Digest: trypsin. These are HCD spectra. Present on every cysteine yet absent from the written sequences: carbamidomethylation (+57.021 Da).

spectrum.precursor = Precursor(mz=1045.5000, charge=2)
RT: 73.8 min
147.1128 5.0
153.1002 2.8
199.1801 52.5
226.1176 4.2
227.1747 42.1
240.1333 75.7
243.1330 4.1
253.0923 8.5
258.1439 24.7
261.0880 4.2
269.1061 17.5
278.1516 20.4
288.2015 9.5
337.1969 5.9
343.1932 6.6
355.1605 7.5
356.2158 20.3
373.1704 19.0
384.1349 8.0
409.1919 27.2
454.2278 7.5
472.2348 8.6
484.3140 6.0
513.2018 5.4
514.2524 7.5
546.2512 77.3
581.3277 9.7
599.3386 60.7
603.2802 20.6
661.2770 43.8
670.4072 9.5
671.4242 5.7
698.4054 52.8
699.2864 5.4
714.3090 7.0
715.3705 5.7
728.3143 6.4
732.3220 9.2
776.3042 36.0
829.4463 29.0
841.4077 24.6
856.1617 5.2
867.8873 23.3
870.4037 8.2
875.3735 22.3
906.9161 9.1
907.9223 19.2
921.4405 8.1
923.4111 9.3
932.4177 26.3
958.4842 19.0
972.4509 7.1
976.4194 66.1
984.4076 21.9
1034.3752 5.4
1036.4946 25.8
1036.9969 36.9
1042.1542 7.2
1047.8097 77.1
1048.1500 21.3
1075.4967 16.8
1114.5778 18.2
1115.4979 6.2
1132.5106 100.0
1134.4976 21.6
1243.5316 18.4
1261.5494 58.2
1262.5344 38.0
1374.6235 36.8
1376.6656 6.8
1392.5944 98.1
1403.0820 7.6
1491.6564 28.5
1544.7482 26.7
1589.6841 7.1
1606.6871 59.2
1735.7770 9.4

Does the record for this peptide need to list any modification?
Nope.

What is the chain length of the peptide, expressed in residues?
Peptide length = 18 residues.

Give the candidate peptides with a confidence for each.
  IIEKDVMEGVTVDDHMMK - 99%

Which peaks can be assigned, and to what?
y1 +K = 147.11; y2 +M = 278.15; y3 +M = 409.19; y4 +H = 546.25; y5 +D = 661.28; y6 +D = 776.30; y7 +V = 875.37; y8 +T = 976.42; y9 +V = 1075.50; y10 +G = 1132.51; y11 +E = 1261.55; y12 +M = 1392.59; y13 +V = 1491.66; y14 +D = 1606.69; y15^2+ +K = 867.89; y16^2+ +E = 932.42; b2 +II = 227.17; b3 +E = 356.22; b4 +K = 484.31; b5 +D = 599.34; b6 +V = 698.41; b7 +M = 829.45; b8 +E = 958.48; b10 +GV = 1114.58; b13^2+ +TVD = 715.37; b14 +D = 1544.75; b15^2+ +H = 841.41; b17^2+ +MM = 972.45; y11-H2O = 1243.53; y16-H2O^2+ = 923.41; b5-H2O = 581.33; a2 = 199.18; a6 = 670.41; p-H2O^2+ = 1036.49; EK-H2O internal = 240.13; IE internal = 243.13; DH internal = 253.09; EK internal = 258.14; ME internal = 261.09; HM internal = 269.11; EKD-H2O internal = 355.16; EKD internal = 373.17; DHM internal = 384.13; p-H2O^2+ iso1 = 1037.00